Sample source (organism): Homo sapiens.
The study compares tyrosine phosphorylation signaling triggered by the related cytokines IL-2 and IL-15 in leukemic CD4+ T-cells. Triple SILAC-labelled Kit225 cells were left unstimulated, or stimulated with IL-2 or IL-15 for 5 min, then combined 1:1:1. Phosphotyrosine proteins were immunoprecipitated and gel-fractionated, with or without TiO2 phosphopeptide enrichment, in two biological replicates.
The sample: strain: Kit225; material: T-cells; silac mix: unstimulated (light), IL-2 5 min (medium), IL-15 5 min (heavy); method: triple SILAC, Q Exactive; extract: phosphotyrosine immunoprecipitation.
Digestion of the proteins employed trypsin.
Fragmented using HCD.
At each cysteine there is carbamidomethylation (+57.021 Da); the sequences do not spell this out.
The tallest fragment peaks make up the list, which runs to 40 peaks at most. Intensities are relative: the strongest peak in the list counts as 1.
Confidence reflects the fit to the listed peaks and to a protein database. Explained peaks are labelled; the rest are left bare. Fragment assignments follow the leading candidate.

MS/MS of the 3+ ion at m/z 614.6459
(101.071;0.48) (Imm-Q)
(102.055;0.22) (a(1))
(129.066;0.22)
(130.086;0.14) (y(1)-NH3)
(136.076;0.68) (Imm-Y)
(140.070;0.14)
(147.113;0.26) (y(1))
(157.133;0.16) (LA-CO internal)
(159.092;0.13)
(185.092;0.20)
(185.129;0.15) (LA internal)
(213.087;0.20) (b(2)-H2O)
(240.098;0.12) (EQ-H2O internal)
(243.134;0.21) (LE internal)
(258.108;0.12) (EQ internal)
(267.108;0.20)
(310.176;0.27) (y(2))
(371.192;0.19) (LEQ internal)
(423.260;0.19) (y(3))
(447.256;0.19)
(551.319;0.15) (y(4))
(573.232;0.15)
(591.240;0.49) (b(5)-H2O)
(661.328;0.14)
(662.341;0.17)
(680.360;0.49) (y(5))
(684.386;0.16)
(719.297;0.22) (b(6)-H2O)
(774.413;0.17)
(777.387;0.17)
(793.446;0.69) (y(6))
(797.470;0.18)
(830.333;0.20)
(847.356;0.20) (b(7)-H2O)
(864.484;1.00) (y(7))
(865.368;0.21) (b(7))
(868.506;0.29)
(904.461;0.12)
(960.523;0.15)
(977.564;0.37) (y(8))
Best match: ETYNTQQLALEQLYK (99%)
Modified residues: none
Chemical formula: C82H128N20O28
Calculated monoisotopic mass: 1840.9207 Da
Bonds covered: 8 of 14
Protein: Intersectin-2 (ITSN2, Q9NZM3)
Protein's organism: Homo sapiens
Observed mass: 1840.916 Da
Residues whose order the peaks leave open: E1-Q7